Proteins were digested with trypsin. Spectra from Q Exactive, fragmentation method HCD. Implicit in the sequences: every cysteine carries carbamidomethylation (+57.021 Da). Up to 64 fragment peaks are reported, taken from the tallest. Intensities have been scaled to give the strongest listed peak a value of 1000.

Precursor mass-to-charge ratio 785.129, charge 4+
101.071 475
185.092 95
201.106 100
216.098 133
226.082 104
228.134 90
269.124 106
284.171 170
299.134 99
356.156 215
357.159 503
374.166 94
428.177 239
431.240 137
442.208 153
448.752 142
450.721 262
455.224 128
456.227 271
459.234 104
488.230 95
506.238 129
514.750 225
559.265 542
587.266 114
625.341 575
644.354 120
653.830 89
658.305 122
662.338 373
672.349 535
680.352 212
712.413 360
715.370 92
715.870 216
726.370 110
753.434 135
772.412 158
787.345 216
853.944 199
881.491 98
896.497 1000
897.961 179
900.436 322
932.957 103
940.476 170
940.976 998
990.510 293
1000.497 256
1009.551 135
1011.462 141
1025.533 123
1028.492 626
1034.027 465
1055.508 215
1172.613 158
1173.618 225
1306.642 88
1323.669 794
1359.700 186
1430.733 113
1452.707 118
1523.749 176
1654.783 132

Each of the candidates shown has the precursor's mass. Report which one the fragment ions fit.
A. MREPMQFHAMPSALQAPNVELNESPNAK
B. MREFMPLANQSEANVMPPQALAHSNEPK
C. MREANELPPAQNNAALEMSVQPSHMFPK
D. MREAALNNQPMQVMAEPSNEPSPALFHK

Option: D; peptide: MREAALNNQPMQVMAEPSNEPSPALFHK. Series b and y, matched ions: 0 for A, 0 for B, 1 for C and 19 for D.

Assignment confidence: 99%
Ion assignments: 284.171 [y2], 431.240 [y3], 712.413 [y6], 896.497 [y8], 448.752 [y8++], 1025.533 [y9], 1323.669 [y12], 662.338 [y12++], 1452.707 [y13], 1523.749 [y14], 1654.783 [y15], 1055.508 [y19++], 488.230 [b4], 559.265 [b5], 672.349 [b6], 900.436 [b8], 450.721 [b8++], 1028.492 [b9], 514.750 [b9++], 1306.642 [y12-NH3], 653.830 [y12-NH3++], 442.208 [b8-NH3++], 1011.462 [b9-NH3], 506.238 [b9-NH3++], 644.354 [a6], 1000.497 [a9], 185.092 [internal PS], 228.134 [internal LN], 299.134 [internal PSN], 357.159 [internal QPM], 428.177 [internal EPSN], 456.227 [internal PMQV], 587.266 [internal PMQVM], 658.305 [internal PMQVMA], 101.071 [Q immonium]